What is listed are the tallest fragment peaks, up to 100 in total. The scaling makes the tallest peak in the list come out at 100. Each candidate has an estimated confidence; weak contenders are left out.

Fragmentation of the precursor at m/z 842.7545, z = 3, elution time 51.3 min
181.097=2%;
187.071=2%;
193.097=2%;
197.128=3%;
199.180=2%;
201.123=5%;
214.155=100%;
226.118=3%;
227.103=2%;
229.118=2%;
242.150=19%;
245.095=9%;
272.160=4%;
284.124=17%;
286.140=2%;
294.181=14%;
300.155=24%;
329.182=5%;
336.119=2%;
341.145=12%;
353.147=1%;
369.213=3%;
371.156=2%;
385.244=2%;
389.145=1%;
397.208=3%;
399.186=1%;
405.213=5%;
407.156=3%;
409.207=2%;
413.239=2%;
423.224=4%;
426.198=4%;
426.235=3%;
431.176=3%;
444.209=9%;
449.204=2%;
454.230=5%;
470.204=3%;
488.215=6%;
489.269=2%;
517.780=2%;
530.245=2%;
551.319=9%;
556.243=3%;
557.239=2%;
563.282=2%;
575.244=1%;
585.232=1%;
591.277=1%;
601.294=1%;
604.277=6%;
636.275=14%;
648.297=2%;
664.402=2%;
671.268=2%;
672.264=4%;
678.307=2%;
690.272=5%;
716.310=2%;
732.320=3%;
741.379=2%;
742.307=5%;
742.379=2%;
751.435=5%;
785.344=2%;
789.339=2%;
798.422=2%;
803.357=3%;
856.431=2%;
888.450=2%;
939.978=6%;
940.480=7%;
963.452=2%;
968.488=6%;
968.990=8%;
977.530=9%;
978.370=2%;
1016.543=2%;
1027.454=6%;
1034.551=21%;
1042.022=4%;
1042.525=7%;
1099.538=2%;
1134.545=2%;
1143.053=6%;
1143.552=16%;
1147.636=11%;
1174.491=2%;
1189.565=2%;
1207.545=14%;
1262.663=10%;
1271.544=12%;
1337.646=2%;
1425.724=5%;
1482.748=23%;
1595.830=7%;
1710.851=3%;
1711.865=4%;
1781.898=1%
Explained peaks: y2 (294.181) | y3 (423.224) | y4 (551.319) | y5 (664.402) | y6 (751.435) | y8 (977.530) | y8^2 (489.269) | y9 (1034.551) | y9^2 (517.780) | y10 (1147.636) | y11 (1262.663) | y12 (1425.724) | y13 (1482.748) | y14 (1595.830) | y14^2 (798.422) | y15 (1710.851) | y16 (1781.898) | y17^2 (939.978) | y18^2 (968.488) | y19^2 (1042.022) | y20^2 (1099.538) | y21^2 (1143.053) | b2 (242.150) | b3 (329.182) | b4 (444.209) | b5 (591.277) | b6 (648.297) | y3-H2O (405.213) | y9-H2O (1016.543) | y21-NH3^2 (1134.545) | b4-H2O (426.198) | a2 (214.155) | a5 (563.282) | internal AD (187.071) | internal IS (201.123) | internal GPA (226.118) | internal PE (227.103) | internal DI (229.118) | internal PAD (284.124) | internal DIG (286.140) | internal ADI (300.155) | internal GYD (336.119) | internal GPAD (341.145) | internal GPES (371.156) | internal PADI (397.208) | internal SDFG (407.156) | internal DIGY (449.204) | internal PADIG (454.230) | y17^2 M+1 (940.480) | y18^2 M+1 (968.990) | y19^2 M+1 (1042.525) | y21^2 M+1 (1143.552) | y15 M+1 (1711.865)
Top hit: [+57.0215]-AISDFGPADIGYDIGPESIKEFK
How sure: 0.70

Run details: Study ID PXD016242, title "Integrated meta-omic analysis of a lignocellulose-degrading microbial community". The sample: organism: SEM1b microbial consortium (Ruminiclostridium thermocellum, Coprothermobacter proteolyticus, Methanothermobacter thermautotrophicus and others); material: cells from culture; medium: spruce cellulose medium; time: 23 h. Enzyme: trypsin. These are HCD spectra acquired on Q Exactive.